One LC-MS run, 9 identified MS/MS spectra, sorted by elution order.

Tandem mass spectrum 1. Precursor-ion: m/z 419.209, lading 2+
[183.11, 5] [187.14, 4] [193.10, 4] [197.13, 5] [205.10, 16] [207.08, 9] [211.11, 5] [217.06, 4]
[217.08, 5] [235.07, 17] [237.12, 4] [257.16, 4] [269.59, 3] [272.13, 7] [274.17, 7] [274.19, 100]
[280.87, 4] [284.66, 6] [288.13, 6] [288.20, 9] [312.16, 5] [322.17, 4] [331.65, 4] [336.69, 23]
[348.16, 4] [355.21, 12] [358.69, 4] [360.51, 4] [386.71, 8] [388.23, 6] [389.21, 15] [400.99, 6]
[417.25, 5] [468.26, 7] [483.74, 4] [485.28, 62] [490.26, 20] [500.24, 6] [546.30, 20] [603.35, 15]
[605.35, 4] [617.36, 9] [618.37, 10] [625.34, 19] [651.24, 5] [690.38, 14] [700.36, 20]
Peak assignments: 603.35 = y6 | 690.38 = y7 +S | 235.07 = b2 +M(ox)S | 336.69 = y7-H2O^2 | 217.06 = b2-H2O | 207.08 = a2
Proposed peptide: M(ox)SNALASK
Confidence: fairly confident
Other candidates: none found
Theoretical neutral mass: 836.4062 Da
Share of listed intensity explained: 15%
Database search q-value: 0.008

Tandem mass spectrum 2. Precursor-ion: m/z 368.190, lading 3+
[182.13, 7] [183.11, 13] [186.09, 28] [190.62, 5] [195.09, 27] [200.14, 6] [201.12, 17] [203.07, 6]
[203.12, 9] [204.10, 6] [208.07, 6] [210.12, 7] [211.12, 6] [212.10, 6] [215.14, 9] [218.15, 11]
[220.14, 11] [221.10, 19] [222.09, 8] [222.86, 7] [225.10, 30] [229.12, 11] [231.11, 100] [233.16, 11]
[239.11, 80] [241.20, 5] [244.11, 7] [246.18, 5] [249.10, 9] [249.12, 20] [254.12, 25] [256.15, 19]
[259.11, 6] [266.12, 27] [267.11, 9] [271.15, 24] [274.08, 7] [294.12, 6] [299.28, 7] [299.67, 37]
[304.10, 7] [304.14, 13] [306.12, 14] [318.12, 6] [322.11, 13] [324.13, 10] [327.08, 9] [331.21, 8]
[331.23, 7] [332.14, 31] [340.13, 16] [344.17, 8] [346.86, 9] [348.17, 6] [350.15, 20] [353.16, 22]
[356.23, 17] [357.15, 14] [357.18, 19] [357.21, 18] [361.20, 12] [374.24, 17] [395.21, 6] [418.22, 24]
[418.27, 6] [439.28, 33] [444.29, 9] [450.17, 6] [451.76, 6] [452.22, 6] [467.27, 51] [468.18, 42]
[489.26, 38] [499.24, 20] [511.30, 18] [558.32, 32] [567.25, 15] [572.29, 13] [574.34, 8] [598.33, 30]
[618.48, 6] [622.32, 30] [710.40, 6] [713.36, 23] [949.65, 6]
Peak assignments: 246.18 = y2 +VK | 374.24 = y3 +Q | 511.30 = y4 +H | 256.15 = y4^2 | 598.33 = y5 +S | 299.67 = y5^2 | 713.36 = y6 +D | 357.18 = y6^2 | 356.23 = y3-H2O | 357.21 = y3-NH3 | 348.17 = y6-H2O^2 | 259.11 = b2-H2O | 249.12 = a2
Proposed peptide: EFLDSHQVK
Confidence: confident
Other candidates: none found
Theoretical neutral mass: 1101.5455 Da
Share of listed intensity explained: 17%
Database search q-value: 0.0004

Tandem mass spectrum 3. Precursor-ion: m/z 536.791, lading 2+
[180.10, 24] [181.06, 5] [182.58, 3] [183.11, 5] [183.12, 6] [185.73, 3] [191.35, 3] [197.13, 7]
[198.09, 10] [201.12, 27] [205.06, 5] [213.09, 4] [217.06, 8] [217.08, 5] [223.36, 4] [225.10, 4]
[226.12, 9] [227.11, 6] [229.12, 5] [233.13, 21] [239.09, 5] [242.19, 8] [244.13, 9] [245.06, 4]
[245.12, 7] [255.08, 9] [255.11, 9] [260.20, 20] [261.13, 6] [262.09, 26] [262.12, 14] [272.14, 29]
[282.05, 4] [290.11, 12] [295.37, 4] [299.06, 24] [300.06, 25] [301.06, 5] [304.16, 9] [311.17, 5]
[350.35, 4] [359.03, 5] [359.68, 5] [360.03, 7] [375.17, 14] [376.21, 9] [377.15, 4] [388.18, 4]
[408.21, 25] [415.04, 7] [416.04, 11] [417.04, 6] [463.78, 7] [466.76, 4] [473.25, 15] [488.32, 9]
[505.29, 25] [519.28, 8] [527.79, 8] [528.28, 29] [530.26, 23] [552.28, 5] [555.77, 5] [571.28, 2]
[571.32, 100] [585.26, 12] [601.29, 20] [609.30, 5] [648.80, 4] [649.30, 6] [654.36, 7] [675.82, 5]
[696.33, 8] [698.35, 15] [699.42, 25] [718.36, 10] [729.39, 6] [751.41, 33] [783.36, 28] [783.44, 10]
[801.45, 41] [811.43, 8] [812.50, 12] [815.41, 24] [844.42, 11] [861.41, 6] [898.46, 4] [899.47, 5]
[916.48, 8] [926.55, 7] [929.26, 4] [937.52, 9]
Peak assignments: 488.32 = y4 | 801.45 = y7 +PSE | 916.48 = y8 +D | 272.14 = b2 +RD | 585.26 = b5 +PSE | 698.35 = b6 +I | 811.43 = b7 +L | 898.46 = b8 +S | 245.12 = y2-NH3 | 783.44 = y7-H2O | 255.11 = b2-NH3 | 527.79 = p-H2O^2 | 528.28 = p-NH3^2
Proposed peptide: RDPSEILSR
Confidence: confident
Other candidates: none found
Theoretical neutral mass: 1071.5673 Da
Share of listed intensity explained: 18%
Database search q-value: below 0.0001

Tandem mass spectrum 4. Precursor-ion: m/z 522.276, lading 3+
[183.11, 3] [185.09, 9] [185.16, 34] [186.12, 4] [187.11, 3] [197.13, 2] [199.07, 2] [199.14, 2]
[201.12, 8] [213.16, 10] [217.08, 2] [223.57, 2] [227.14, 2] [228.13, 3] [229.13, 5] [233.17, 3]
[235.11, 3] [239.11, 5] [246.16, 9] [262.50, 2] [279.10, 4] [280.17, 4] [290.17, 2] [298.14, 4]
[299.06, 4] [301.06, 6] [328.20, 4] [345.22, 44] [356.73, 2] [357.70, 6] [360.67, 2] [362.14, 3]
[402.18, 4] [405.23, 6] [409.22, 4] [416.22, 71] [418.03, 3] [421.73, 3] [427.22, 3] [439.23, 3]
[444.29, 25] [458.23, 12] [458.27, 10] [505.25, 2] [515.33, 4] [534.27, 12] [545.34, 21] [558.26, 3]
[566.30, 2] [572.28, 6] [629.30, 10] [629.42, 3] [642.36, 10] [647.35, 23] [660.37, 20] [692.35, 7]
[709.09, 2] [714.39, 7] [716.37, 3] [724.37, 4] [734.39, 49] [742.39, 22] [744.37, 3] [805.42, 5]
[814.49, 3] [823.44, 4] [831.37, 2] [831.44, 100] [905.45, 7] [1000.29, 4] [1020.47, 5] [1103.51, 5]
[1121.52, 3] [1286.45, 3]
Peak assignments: 246.16 = y2 +AR | 345.22 = y3 +V | 444.29 = y4 +V | 545.34 = y5 +T | 660.37 = y6 +D | 823.44 = y7 +Y | 409.22 = b4 | 572.28 = b5 +Y | 629.30 = b6 +G | 742.39 = b7 +L | 905.45 = b8 +Y | 1020.47 = b9 +D | 1121.52 = b10 +T | 229.13 = y2-NH3 | 328.20 = y3-NH3 | 642.36 = y6-H2O | 805.42 = y7-H2O | 1103.51 = b10-H2O | 714.39 = a7 | 402.18 = int THY
Proposed peptide: GLTHYGLYDTVVAR
Confidence: confident
Other candidates: none found
Theoretical neutral mass: 1563.8045 Da
Share of listed intensity explained: 31%
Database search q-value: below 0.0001
Apparently also in the isolation window: IVPSLEMVR [z=2] - 213.16 = b2 | 405.23 = y3 | 534.27 = y4 | 647.35 = y5 | 734.39 = y6 | 831.44 = y7

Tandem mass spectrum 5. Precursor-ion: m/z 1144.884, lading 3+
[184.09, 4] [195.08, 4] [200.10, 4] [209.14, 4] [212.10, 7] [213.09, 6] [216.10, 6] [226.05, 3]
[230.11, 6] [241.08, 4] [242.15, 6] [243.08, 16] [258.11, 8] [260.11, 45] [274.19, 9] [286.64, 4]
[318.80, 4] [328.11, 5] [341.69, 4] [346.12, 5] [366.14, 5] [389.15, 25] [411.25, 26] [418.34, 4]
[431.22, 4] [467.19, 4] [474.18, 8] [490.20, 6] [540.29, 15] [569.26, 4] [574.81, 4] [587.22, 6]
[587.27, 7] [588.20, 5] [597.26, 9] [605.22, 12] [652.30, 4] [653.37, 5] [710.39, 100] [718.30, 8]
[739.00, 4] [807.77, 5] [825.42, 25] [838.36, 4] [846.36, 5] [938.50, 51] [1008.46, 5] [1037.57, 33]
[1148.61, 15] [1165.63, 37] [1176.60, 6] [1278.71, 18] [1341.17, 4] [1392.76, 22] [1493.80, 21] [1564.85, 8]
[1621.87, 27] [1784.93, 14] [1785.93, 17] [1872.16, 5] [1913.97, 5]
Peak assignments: 274.19 = y2 +VR | 411.25 = y3 +H | 540.29 = y4 +E | 653.37 = y5 +I | 710.39 = y6 +G | 825.42 = y7 +D | 938.50 = y8 +L | 1037.57 = y9 +V | 1165.63 = y10 +Q | 1278.71 = y11 +I | 1392.76 = y12 +N | 1493.80 = y13 +T | 1564.85 = y14 +A | 1621.87 = y15 +G | 1784.93 = y16 +Y | 1913.97 = y17 +E | 260.11 = b2 +MQ | 389.15 = b3 +E | 490.20 = b4 +T | 605.22 = b5 +D | 718.30 = b6 +I | 1148.61 = y10-NH3 | 574.81 = y10-NH3^2 | 243.08 = b2-NH3 | 587.22 = b5-H2O | 588.20 = b5-NH3 | 200.10 = int AQ | 212.10 = int QT-H2O | 216.10 = int TN | 230.11 = int QT | 242.15 = int IQ | 258.11 = int QE | 328.11 = int ETD-H2O | 346.12 = int ETD | 474.18 = int QETD | 1785.93 = y16 isotope
Proposed peptide: MQETDIQTAQNASTEYGATNIQVLDGIEHVR
Confidence: confident
Other candidates: none found
Theoretical neutral mass: 3431.6263 Da
Share of listed intensity explained: 84%
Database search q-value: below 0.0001

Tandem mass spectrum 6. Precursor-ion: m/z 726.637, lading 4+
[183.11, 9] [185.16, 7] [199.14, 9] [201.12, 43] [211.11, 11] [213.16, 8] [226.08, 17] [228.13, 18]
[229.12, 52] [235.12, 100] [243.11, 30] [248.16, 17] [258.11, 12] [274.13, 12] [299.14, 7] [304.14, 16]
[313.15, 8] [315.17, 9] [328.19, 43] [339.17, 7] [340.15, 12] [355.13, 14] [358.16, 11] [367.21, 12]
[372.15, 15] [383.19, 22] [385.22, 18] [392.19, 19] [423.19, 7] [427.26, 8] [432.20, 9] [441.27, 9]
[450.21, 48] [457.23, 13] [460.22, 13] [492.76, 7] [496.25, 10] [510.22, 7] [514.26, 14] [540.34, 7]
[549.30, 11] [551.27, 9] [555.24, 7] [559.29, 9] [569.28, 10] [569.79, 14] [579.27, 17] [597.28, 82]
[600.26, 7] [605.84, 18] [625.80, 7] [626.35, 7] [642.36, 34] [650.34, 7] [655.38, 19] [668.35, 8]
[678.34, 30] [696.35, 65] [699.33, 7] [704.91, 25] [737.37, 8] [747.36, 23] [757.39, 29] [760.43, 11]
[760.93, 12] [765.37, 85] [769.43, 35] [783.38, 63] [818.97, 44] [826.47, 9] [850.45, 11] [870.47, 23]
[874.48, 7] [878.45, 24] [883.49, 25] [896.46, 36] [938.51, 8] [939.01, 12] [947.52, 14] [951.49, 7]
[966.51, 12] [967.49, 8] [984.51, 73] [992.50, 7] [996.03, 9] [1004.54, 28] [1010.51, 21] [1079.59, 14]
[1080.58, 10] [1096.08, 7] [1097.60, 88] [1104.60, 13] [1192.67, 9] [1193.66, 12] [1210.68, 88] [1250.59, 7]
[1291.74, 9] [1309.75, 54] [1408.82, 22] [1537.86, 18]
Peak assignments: 248.16 = y2 +TK | 385.22 = y3 +H | 514.26 = y4 +E | 642.36 = y5 +K | 757.39 = y6 +D | 870.47 = y7 +I | 984.51 = y8 +N | 492.76 = y8^2 | 1097.60 = y9 +L | 549.30 = y9^2 | 1210.68 = y10 +I | 605.84 = y10^2 | 1309.75 = y11 +V | 655.38 = y11^2 | 1408.82 = y12 +V | 704.91 = y12^2 | 1537.86 = y13 +E | 769.43 = y13^2 | 818.97 = y14^2 +V | 883.49 = y15^2 +E | 947.52 = y16^2 +Q | 1004.54 = y17^2 +N | 1104.60 = y19^2 +SL | 235.12 = b2 +HP | 450.21 = b4 +SQ | 597.28 = b5 +F | 299.14 = b5^2 | 696.35 = b6 +V | 783.38 = b7 +S | 392.19 = b7^2 | 896.46 = b8 +L | 1010.51 = b9 +N | 569.79 = b10^2 +Q | 367.21 = y3-H2O | 496.25 = y4-H2O | 966.51 = y8-H2O | 967.49 = y8-NH3 | 1079.59 = y9-H2O | 1080.58 = y9-NH3 | 1192.67 = y10-H2O | 1193.66 = y10-NH3 | 1291.74 = y11-H2O | 760.43 = y13-H2O^2 | 760.93 = y13-NH3^2 | 874.48 = y15-H2O^2 | 938.51 = y16-H2O^2 | 939.01 = y16-NH3^2 | 996.03 = y17-NH3^2 | 1096.08 = y19-NH3^2 | 304.14 = b3-H2O | 432.20 = b4-H2O | 579.27 = b5-H2O | 678.34 = b6-H2O | 765.37 = b7-H2O | 383.19 = b7-H2O^2 | 878.45 = b8-H2O | 992.50 = b9-H2O | 1250.59 = b11-NH3 | 625.80 = b11-NH3^2 | 569.28 = a5 | 668.35 = a6 | 183.11 = int SL-H2O | 185.16 = int VI-CO | 199.14 = int VV | 201.12 = int SL | 211.11 = int EV-H2O | 213.16 = int VI | 228.13 = int LN | 229.12 = int EV | 243.11 = int NQ | 258.11 = int QE | 313.15 = int PSQ | 315.17 = int SLN | 328.19 = int VEV | 340.15 = int EVE-H2O | 358.16 = int EVE | 372.15 = int NQE | 427.26 = int VEVV | 441.27 = int EVVI | 457.23 = int EVEV | 460.22 = int PSQF | 559.29 = int PSQFV
Proposed peptide: HPSQFVSLNQEVEVVILNIDKEHTK
Confidence: confident
Other candidates: none found
Theoretical neutral mass: 2902.5189 Da
Share of listed intensity explained: 92%
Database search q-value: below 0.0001

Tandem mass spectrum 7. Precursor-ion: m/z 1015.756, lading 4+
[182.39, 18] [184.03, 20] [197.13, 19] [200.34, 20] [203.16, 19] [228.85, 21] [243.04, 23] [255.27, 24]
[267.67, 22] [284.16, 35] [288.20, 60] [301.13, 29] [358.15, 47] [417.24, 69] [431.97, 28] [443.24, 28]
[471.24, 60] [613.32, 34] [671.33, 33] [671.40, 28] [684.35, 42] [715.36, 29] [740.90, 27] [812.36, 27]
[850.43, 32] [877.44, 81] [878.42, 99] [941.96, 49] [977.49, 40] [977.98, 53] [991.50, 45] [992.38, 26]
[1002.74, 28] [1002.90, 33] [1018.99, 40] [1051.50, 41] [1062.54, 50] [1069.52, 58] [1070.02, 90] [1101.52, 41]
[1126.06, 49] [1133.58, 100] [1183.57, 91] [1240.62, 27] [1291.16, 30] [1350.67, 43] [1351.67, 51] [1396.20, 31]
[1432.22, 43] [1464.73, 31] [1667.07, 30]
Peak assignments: 288.20 = y2 +LR | 417.24 = y3 +E | 684.35 = y11^2 | 740.90 = y12^2 +I | 877.44 = y15^2 +GSE | 941.96 = y16^2 +E | 977.49 = y17^2 +A | 1101.52 = y19^2 +TM(ox) | 301.13 = b2 +YH | 358.15 = b3 +G | 471.24 = b4 +L | 715.36 = b6 +PF | 878.42 = b7 +Y | 991.50 = b8 +I | 1062.54 = b9 +A | 1133.58 = b10 +A | 1350.67 = y11-NH3 | 1069.52 = y19-CH4SO^2 | 443.24 = a4 | 850.43 = a7 | 197.13 = int PV | 284.16 = int PVS | 613.32 = int PVSTID | 977.98 = y17^2 isotope | 1070.02 = y19-CH4SO^2 isotope | 1351.67 = y11-NH3 isotope
Proposed peptide: YHGLPFYIAAPVSTIDITM(ox)AEGSEIPIEERNPDELR
Confidence: fairly confident
Other candidates: none found
Theoretical neutral mass: 4058.9935 Da
Share of listed intensity explained: 63%
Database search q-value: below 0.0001

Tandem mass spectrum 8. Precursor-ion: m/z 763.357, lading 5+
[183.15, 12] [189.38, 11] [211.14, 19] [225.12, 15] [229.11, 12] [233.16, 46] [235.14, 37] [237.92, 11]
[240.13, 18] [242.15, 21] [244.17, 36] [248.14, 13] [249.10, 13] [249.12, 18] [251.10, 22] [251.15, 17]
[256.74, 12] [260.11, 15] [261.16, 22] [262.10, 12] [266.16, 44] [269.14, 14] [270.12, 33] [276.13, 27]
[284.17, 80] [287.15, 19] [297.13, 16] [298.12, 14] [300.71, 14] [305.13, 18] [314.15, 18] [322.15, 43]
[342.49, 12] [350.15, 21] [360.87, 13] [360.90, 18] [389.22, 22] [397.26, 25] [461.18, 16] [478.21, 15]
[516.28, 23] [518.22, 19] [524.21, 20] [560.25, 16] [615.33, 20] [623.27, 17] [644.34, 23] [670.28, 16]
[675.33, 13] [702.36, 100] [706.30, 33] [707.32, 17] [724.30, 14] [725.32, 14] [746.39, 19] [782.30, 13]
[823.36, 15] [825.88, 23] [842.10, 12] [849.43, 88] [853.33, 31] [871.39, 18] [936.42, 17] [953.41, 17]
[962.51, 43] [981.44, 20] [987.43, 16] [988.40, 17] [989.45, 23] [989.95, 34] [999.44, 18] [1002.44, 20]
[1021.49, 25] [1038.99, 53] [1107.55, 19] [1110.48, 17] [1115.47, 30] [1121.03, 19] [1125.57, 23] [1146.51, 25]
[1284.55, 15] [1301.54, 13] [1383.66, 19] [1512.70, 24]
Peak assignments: 284.17 = y2 +HK | 397.26 = y3 +L | 615.33 = y5 +SM | 702.36 = y6 +S | 849.43 = y7 +F | 962.51 = y8 +L | 1125.57 = y9 +Y | 1383.66 = y11 +EE | 1512.70 = y12 +E | 989.45 = y16^2 | 1038.99 = y17^2 +V | 623.27 = b5 | 871.39 = b7 +TF | 999.44 = b8 +Q | 1146.51 = b9 +F | 266.16 = y2-H2O | 240.13 = b2-H2O | 518.22 = b4-H2O | 260.11 = b4-NH3^2 | 706.30 = b6-H2O | 981.44 = b8-H2O | 389.22 = int QFL | 478.21 = int QWY | 524.21 = int EQHE | 989.95 = y16^2 isotope
Proposed peptide: EKDYSTFQFLQWYVAEQHEEEYLFSSMLHK
Confidence: confident
Other candidates: none found
Theoretical neutral mass: 3811.7505 Da
Share of listed intensity explained: 42%
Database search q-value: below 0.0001

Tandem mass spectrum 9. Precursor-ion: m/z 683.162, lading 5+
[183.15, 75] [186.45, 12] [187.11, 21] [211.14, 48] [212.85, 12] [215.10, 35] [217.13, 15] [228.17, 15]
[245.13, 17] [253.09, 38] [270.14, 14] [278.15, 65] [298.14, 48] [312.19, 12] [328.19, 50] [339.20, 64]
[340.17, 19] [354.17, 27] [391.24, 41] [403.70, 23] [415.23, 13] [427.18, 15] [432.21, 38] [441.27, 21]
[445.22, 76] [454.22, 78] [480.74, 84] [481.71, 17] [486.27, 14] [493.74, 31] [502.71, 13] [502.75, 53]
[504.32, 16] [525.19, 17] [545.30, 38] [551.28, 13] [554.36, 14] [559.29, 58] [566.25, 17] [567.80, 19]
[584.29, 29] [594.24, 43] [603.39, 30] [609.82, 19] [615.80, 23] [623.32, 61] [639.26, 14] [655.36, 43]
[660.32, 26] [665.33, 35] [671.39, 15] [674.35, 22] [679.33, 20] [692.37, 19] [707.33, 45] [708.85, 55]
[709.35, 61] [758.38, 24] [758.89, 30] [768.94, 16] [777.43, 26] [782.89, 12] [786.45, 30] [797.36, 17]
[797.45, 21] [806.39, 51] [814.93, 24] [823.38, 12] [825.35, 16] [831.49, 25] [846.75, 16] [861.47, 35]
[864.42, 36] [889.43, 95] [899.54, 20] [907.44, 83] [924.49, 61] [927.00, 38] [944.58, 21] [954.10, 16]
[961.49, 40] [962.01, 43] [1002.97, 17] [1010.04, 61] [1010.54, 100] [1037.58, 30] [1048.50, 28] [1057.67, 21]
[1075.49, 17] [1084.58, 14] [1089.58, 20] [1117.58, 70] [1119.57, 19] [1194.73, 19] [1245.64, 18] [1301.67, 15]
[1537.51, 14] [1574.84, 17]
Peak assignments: 278.15 = y2 +MK | 391.24 = y3 +L | 504.32 = y4 +L | 603.39 = y5 +V | 831.49 = y7 +ID | 944.58 = y8 +L | 1057.67 = y9 +I | 1194.73 = y10 +H | 861.47 = y15^2 | 1010.04 = y18^2 +PAE | 253.09 = b2 +DH | 594.24 = b5 +FGH | 707.33 = b6 +L | 354.17 = b6^2 | 806.39 = b7 +V | 403.70 = b7^2 | 907.44 = b8 +T | 454.22 = b8^2 | 502.75 = b9^2 +P | 1117.58 = b10 +I | 559.29 = b10^2 | 1245.64 = b11 +Q | 623.32 = b11^2 | 889.43 = b8-H2O | 445.22 = b8-H2O^2 | 493.74 = b9-H2O^2 | 566.25 = a5 | 679.33 = a6 | 1089.58 = a10 | 298.14 = int PAE | 312.19 = int TPI | 328.19 = int IDV | 339.20 = int PIQ | 427.18 = int PAEE | 441.27 = int LIDV | 486.27 = int PIQF | 1010.54 = y18^2 isotope
Proposed peptide: DHFGHLVTPIQFPAEEGFGHHILIDVLLMK at M+1
Confidence: fairly confident
Other candidates: none found
Theoretical neutral mass: 3409.7645 Da
Share of listed intensity explained: 50%

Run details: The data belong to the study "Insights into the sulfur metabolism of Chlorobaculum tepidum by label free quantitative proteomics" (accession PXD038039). Organism(s): Chlorobaculum tepidum TLS. Conditions of this sample: material: whole cell lysate; time: 20 hours post incubation. Protease used: trypsin. Acquired with HCD fragmentation.